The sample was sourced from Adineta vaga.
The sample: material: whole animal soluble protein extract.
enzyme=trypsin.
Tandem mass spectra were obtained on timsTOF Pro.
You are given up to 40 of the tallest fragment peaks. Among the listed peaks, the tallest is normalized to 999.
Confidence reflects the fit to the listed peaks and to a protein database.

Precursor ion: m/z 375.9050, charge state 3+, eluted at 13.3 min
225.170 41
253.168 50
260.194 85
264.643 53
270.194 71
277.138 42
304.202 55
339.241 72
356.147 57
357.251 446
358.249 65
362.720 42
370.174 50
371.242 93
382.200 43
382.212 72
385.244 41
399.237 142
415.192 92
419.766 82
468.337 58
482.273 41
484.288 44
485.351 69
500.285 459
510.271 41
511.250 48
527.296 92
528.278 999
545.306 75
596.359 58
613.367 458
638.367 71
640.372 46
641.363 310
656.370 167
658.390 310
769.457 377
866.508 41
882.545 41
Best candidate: IREELKPLK
ID confidence: secure, 99%
Formula: C51H92N14O14
Mass error: +1.3 ppm
Intensity explained: 72%
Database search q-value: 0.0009
Fragment assignments:
m/z 528.28: b4
m/z 500.29: a4
m/z 613.37: a5
m/z 357.25: y3
m/z 769.46: b6
m/z 641.36: b5
m/z 399.24: b3
m/z 371.24: a3
m/z 415.19: int. REE
m/z 260.19: y2
m/z 339.24: y3-H2O
m/z 382.21: b3-NH3
m/z 270.19: b2
m/z 485.35: y4
m/z 264.64: b4++
m/z 253.17: b2-NH3
m/z 511.25: b4-NH3
m/z 510.27: b4-H2O
m/z 866.51: b7